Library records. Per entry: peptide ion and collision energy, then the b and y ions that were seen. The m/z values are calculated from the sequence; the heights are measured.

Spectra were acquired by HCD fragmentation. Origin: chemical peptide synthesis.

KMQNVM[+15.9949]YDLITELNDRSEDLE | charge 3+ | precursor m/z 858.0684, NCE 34
1320.591, int 0.30 y11
1252.606, int 0.07 b10
1219.544, int 0.16 y10
1213.072, int 0.09 b20++
1157.031, int 0.36 y19++
1156.530, int 0.34 b19++
1139.522, int 0.44 b9
1090.501, int 0.29 y9
1026.438, int 0.35 b8
977.417, int 0.43 y8
863.374, int 0.16 y7
748.348, int 0.47 b6
748.347, int 0.47 y6
677.331, int 0.11 b11++
601.313, int 0.16 b5
570.265, int 0.07 b9++
513.723, int 0.23 b8++
388.201, int 0.08 b3
374.678, int 0.06 b6++
374.677, int 0.06 y6++
261.145, int 0.43 y2
148.060, int 1.00 y1

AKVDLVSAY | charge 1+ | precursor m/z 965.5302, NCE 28
894.493, int 0.01 y8
784.456, int 0.57 b8
713.419, int 0.33 b7
626.387, int 1.00 b6
552.303, int 0.02 y5
527.319, int 0.48 b5
439.219, int 0.01 y4
414.235, int 0.25 b4
340.150, int 0.04 y3
299.208, int 0.09 b3
253.118, int 0.01 y2
200.139, int 0.11 b2
182.081, int 0.01 y1

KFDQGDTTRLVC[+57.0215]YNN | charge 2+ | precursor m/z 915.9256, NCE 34
1555.681, int 0.30 y13
1312.595, int 0.60 y11
1261.654, int 0.51 b11
1162.585, int 0.33 b10
1140.547, int 0.80 y9
1049.501, int 0.33 b9
1039.499, int 0.29 y8
849.899, int 0.91 b14++
792.877, int 0.39 b13++
711.346, int 0.63 b12++
691.305, int 0.47 b6
631.330, int 0.49 b11++
570.198, int 0.32 y4
525.254, int 0.35 b9++
410.167, int 0.23 y3
391.198, int 1.00 b3
276.171, int 0.71 b2
247.104, int 0.64 y2
133.061, int 0.49 y1

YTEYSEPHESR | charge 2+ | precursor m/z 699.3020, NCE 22
1234.533, int 0.06 y10
1136.453, int 0.11 b9
1133.486, int 0.40 y9
1007.411, int 0.05 b8
1004.443, int 0.46 y8
841.380, int 0.62 y7
773.299, int 0.20 b6
754.348, int 0.28 y6
644.256, int 0.07 b5
625.305, int 1.00 y5
617.770, int 0.35 y10++
567.247, int 0.62 y9++
557.224, int 0.20 b4
528.253, int 0.05 y4
502.725, int 0.09 y8++
394.161, int 0.32 b3
391.194, int 0.08 y3
265.118, int 0.32 b2
262.151, int 0.22 y2
175.119, int 0.05 y1

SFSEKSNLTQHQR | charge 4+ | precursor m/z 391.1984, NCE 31
983.502, int 0.10 y8
669.343, int 0.66 y5
568.295, int 0.36 y4
556.302, int 0.51 y9++
492.254, int 0.36 y8++
492.251, int 0.36 y12+++
443.229, int 0.44 y11+++
440.236, int 0.67 y3
414.218, int 0.07 y10+++
391.717, int 0.25 y6++
371.204, int 0.10 y9+++
335.175, int 1.00 y5++
303.178, int 0.27 y2
220.622, int 0.09 y3++
175.119, int 0.34 y1

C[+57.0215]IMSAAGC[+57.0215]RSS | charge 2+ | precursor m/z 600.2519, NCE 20
1039.466, int 0.03 y10
926.382, int 1.00 y9
795.341, int 0.53 y8
708.309, int 0.25 y7
637.272, int 0.48 y6
634.269, int 0.10 b6
566.235, int 0.37 y5
563.232, int 0.12 b5
547.731, int 0.12 b10++
509.214, int 0.06 y4
504.215, int 0.07 b9++
492.194, int 0.12 b4
463.695, int 0.04 y9++
405.162, int 0.29 b3
349.183, int 0.04 y3
274.122, int 0.60 b2

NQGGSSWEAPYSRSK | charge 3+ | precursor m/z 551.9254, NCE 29
1123.553, int 0.04 y9
937.474, int 0.19 y8
846.338, int 0.01 b8
808.431, int 0.33 y7
770.363, int 0.03 y14++
737.394, int 0.98 y6
717.295, int 0.03 b7
706.334, int 1.00 y13++
677.823, int 0.18 y12++
649.312, int 0.10 y11++
640.341, int 0.15 y5
605.796, int 0.18 y10++
562.280, int 0.12 y9++
531.216, int 0.02 b6
477.278, int 0.07 y4
469.241, int 0.10 y8++
444.184, int 0.01 b5
404.719, int 0.26 y7++
390.246, int 0.01 y3
369.201, int 0.57 y6++
300.130, int 0.01 b3
243.109, int 0.23 b2
234.145, int 0.03 y2
147.113, int 0.03 y1

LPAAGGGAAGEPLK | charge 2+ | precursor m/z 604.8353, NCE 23
1095.579, int 0.02 y13
1062.558, int 0.03 b13
998.527, int 0.22 y12
927.489, int 0.14 y11
856.452, int 0.26 y10
852.421, int 0.10 b11
799.431, int 0.08 y9
742.409, int 0.04 y8
723.378, int 0.01 b10
685.388, int 0.02 y7
666.357, int 0.02 b9
614.351, int 0.05 y6
595.320, int 0.03 b8
548.293, int 1.00 y13++
543.314, int 0.04 y5
524.283, int 0.01 b7
499.767, int 0.04 y12++
486.292, int 0.01 y4
467.261, int 0.02 b6
428.730, int 0.01 y10++
410.240, int 0.05 b5
357.250, int 0.13 y3
353.218, int 0.15 b4
282.181, int 0.09 b3
260.197, int 0.01 y2
211.144, int 0.12 b2
147.113, int 0.03 y1

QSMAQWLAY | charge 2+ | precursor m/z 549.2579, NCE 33
845.397, int 0.11 b7
732.313, int 0.10 b6
546.234, int 0.22 b5
253.118, int 0.23 y2
182.081, int 1.00 y1

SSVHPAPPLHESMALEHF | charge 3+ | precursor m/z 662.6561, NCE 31
1407.673, int 0.03 y12
1310.620, int 0.08 y11
1213.567, int 0.03 y10
1100.483, int 0.11 y9
963.424, int 0.23 y8
886.478, int 0.32 b9
842.412, int 0.13 b16++
834.381, int 0.20 y7
788.385, int 0.24 y14++
777.890, int 0.05 b15++
747.349, int 0.05 y6
739.858, int 0.07 y13++
721.348, int 0.21 b14++
704.340, int 1.00 y12++
685.830, int 0.07 b13++
676.341, int 0.04 b7
655.814, int 0.06 y11++
620.309, int 0.11 b12++
616.309, int 0.08 y5
579.289, int 0.22 b6
576.793, int 0.10 b11++
550.745, int 0.21 y9++
545.272, int 0.06 y4
512.272, int 0.12 b10++
508.251, int 0.02 b5
432.188, int 0.10 y3
411.199, int 0.53 b4
387.201, int 0.03 b8++
338.674, int 0.09 b7++
303.145, int 0.53 y2
175.071, int 0.04 b2
166.086, int 0.02 y1

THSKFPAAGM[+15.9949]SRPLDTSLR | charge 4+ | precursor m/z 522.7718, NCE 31
817.920, int 0.04 y15++
744.385, int 0.18 y14++
695.859, int 0.16 y13++
660.340, int 0.30 y12++
624.822, int 0.21 y11++
617.324, int 0.07 y17+++
601.309, int 0.08 b5
596.311, int 0.08 y10++
591.310, int 0.03 y5
545.615, int 0.03 y15+++
538.268, int 0.02 b15+++
522.750, int 1.00 b10++
496.593, int 0.22 y14+++
476.283, int 0.08 y4
454.241, int 0.03 b4
449.233, int 0.01 b9++
420.722, int 0.05 b8++
385.203, int 0.09 b7++
375.235, int 0.01 y3
349.685, int 0.05 b6++
326.146, int 0.02 b3
301.158, int 0.02 b5++
239.114, int 0.14 b2
175.119, int 0.06 y1

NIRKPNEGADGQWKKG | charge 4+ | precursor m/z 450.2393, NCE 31
946.474, int 0.03 y9
818.416, int 0.04 y7
703.389, int 0.04 y6
646.367, int 0.04 y5
640.821, int 0.10 b12++
576.791, int 0.30 b11++
561.969, int 0.07 y15+++
548.281, int 1.00 b10++
538.262, int 0.08 y10++
524.274, int 0.10 y14+++
518.309, int 0.44 y4
490.767, int 0.30 b9++
473.741, int 0.21 y9++
455.249, int 0.10 b8++
445.230, int 0.10 y8++
429.542, int 0.06 y12+++
409.711, int 0.07 y7++
384.235, int 0.08 b3
352.198, int 0.50 y6++
332.229, int 0.22 y3
323.687, int 0.05 y5++
305.195, int 0.03 b5++
259.658, int 0.13 y4++
228.134, int 0.08 b2
204.134, int 0.44 y2